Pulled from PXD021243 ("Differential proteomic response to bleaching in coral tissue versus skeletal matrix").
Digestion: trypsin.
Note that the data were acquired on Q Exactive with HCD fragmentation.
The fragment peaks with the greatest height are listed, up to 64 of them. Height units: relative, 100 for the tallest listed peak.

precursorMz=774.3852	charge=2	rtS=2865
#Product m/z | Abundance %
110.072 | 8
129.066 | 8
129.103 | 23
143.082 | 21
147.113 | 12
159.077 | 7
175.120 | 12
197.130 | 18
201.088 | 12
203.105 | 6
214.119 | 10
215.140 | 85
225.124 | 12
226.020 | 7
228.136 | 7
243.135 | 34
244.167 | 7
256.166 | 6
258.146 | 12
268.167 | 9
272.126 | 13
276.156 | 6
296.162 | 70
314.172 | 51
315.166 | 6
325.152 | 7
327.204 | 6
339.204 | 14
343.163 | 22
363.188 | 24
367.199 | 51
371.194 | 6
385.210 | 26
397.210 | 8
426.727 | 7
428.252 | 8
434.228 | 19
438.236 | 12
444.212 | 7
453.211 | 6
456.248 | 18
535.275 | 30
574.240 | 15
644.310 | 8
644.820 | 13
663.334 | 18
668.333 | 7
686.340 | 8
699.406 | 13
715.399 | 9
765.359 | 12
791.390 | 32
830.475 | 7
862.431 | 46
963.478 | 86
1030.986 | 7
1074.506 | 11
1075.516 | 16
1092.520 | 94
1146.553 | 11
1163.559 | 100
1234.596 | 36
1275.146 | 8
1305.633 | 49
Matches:
1. EIAAAETAQQTASEK | very strong
PTMs: none | Formula: C63H106N18O27 | Calculated monoisotopic mass: 1546.7475 Da | Error: +5.4 ppm | Matched intensity: 81% | Backbone bonds with an ion: 13 of 14 | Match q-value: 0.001 | Precursor neutral mass: 1546.756 Da | Stretches of unproven order: E1-I2
Fragment ions:
147.113  y(1)
276.156  y(2)
363.188  y(3)
434.228  y(4)
535.275  y(5)
663.334  y(6)
791.390  y(7)
862.431  y(8)
963.478  y(9)
1092.520  y(10)
1163.559  y(11)
1234.596  y(12)
1305.633  y(13)
243.135  b(2)
314.172  b(3)
385.210  b(4)
456.248  b(5)
686.340  b(7)
129.103  y(1)-H2O
258.146  y(2)-H2O
1074.506  y(10)-H2O
644.310  y(13)-H2O++
225.124  b(2)-H2O
296.162  b(3)-H2O
367.199  b(4)-H2O
438.236  b(5)-H2O
668.333  b(7)-H2O
215.140  a(2)
428.252  a(5)
143.082  internal-AA
159.077  internal-AS
201.088  internal-AE
214.119  internal-AAA
256.166  internal-IAA
272.126  internal-AAE
327.204  internal-IAAA
343.163  internal-AAAE